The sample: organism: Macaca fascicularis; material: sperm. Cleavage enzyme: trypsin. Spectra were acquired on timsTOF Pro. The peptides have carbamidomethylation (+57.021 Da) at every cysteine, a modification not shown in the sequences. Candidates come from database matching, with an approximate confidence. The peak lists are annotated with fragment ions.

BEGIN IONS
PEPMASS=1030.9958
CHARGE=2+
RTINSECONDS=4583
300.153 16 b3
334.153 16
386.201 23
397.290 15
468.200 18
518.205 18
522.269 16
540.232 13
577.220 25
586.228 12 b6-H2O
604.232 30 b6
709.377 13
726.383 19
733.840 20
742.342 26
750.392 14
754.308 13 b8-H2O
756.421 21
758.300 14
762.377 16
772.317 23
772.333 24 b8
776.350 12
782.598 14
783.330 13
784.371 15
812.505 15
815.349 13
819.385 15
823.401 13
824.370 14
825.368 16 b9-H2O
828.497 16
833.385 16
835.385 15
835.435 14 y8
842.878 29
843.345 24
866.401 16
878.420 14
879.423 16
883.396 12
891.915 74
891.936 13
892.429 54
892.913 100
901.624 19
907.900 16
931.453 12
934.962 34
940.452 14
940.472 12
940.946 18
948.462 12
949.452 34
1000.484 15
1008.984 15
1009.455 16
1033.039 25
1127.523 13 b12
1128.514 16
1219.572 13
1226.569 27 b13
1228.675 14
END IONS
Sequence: DAICGSPAAGLNVGNATNVIF (fair, 80%); else none of these (speculative, 20%)
Precursor neutral mass: 2059.977 Da